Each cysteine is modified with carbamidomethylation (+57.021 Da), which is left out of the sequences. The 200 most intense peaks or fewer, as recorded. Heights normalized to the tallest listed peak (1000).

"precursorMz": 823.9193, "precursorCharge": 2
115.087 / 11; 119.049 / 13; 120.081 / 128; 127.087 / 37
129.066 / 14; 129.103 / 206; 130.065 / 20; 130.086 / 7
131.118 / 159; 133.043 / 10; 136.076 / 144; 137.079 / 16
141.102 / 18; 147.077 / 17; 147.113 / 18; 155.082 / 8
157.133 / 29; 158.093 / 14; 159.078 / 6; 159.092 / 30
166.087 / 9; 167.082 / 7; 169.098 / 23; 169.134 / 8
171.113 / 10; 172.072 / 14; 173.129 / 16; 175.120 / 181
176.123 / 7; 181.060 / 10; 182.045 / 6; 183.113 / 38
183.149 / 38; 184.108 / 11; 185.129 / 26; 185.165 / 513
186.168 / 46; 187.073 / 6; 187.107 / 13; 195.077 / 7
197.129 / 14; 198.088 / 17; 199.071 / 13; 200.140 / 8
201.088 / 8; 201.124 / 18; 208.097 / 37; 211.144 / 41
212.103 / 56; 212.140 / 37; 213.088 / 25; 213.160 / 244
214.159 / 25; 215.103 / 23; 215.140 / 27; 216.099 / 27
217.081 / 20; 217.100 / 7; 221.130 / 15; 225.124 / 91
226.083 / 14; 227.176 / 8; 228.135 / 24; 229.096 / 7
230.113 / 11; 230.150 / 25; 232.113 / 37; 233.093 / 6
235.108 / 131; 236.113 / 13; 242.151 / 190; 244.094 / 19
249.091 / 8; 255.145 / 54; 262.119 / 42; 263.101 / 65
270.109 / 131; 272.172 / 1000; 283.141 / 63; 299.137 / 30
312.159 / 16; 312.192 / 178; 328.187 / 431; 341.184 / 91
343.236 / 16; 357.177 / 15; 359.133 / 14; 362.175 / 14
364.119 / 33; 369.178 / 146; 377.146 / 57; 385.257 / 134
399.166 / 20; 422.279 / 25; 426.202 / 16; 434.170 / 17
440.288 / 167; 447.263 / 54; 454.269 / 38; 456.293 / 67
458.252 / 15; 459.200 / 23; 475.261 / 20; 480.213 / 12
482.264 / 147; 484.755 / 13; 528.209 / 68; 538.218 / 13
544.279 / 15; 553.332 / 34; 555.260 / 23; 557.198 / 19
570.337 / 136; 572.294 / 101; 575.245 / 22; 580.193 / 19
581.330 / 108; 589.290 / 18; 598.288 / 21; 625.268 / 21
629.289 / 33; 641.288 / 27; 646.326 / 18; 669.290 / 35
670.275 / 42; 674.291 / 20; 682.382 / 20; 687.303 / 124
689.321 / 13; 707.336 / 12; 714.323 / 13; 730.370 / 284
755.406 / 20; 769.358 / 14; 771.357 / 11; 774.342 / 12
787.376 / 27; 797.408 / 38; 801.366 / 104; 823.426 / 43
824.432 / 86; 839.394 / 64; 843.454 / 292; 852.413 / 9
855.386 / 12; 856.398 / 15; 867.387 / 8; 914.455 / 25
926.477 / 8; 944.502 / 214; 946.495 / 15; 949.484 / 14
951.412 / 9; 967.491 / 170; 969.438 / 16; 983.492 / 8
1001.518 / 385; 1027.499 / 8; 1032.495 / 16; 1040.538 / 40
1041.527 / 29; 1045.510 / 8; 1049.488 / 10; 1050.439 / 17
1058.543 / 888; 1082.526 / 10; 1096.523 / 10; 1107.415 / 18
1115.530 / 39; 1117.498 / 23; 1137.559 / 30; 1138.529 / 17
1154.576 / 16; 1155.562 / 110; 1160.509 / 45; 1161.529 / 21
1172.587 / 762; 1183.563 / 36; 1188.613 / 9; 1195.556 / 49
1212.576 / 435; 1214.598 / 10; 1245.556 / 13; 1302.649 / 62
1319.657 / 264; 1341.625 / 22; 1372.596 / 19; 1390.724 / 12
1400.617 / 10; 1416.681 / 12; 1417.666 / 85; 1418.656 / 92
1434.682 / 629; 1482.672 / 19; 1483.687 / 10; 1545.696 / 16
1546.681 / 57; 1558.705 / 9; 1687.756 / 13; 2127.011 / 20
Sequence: LVDFNGGTLCNAIPR - 99%
Molecular formula: C71H115N21O22S
Protein's organism: Enterobacter cloacae
Stretches of unproven order: L1-V2
Peak labels: 120.081 -> imm F, 133.043 -> imm C(cam), 157.133 -> int(AI-CO), 158.093 -> y1-NH3, 159.078 -> int(GT), 172.072 -> int(NG), 175.120 -> y1, 176.123 -> y1+i, 183.149 -> int(IP-CO), 185.129 -> int(AI), 185.165 -> a2, 186.168 -> a2+i, 187.107 -> int(VD-CO), 197.129 -> int(TL-H2O), 198.088 -> int(GGT-H2O), 211.144 -> int(IP), 213.160 -> b2, 215.103 -> int(VD), 215.140 -> int(TL), 216.099 -> int(GGT), 217.100 -> int(GGT)+i, 229.096 -> int(NGG), 235.108 -> int(DF-CO), 236.113 -> int(DF-CO)+i, 255.145 -> y2-NH3, 262.119 -> int(FN), 263.101 -> int(DF), 272.172 -> y2, 328.187 -> b3, 362.175 -> int(VDF), 377.146 -> int(DFN), 385.257 -> y3, 434.170 -> int(DFNG), 447.263 -> a4, 456.293 -> y4, 459.200 -> int(LCNA), 475.261 -> b4, 570.337 -> y5, 629.289 -> b6-NH3, 646.326 -> b6, 730.370 -> y6, 843.454 -> y7, 944.502 -> y8, 1001.518 -> y9, 1040.538 -> y10-H2O, 1058.543 -> y10, 1154.576 -> y11-H2O, 1155.562 -> y11-NH3, 1172.587 -> y11, 1245.556 -> b12-NH3, 1319.657 -> y12, 1416.681 -> y13-H2O, 1417.666 -> y13-NH3, 1434.682 -> y13

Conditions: The biological source of the sample is Enterobacter cloacae. Sample conditions: strain: ATCC 23355; material: cell lysate; extract: streptavidin enrichment of click-labelled proteins. Digestion protease: trypsin. The data come from Q Exactive Plus. Multiply charged fragments may be listed at their singly charged m/z, since the data were charge-deconvoluted.